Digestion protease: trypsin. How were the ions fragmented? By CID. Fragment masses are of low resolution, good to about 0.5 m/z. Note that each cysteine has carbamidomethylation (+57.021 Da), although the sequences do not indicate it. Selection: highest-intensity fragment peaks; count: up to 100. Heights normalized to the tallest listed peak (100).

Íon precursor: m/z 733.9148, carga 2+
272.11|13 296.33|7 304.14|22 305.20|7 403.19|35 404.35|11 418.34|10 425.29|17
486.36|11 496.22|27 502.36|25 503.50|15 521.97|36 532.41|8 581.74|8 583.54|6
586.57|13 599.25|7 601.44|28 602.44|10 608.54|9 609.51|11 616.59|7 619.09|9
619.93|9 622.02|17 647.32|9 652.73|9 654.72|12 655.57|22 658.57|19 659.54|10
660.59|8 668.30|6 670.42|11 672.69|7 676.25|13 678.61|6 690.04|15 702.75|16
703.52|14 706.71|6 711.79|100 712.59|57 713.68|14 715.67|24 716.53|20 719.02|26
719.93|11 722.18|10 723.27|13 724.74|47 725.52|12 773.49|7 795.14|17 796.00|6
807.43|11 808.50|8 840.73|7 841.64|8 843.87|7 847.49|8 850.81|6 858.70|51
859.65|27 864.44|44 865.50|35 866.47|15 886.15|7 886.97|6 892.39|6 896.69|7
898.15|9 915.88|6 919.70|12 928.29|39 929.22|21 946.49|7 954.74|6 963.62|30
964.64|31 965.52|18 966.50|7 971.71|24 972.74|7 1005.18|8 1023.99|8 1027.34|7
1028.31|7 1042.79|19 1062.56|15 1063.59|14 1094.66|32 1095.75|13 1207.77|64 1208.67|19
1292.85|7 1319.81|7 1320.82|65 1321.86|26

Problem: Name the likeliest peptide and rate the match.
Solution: [-17.0265]-QIAEALEARELIK (confidence 0.99)

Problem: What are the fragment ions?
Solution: 502.36 [y4]; 658.57 [y5]; 858.70 [y7]; 971.71 [y8]; 486.36 [y8++]; 1042.79 [y9]; 521.97 [y9++]; 586.57 [y10++]; 622.02 [y11++]; 678.61 [y12++]; 296.33 [b3]; 425.29 [b4]; 496.22 [b5]; 609.51 [b6]; 1094.66 [b10]; 1207.77 [b11]; 1320.82 [b12]; 840.73 [y7-H2O]; 954.74 [y8-NH3]; 1292.85 [a12]; 724.74 [p-H2O++]; 659.54 [y5 M+1]; 859.65 [y7 M+1]; 972.74 [y8 M+1]; 1095.75 [b10 M+1]; 1208.67 [b11 M+1]; 1321.86 [b12 M+1]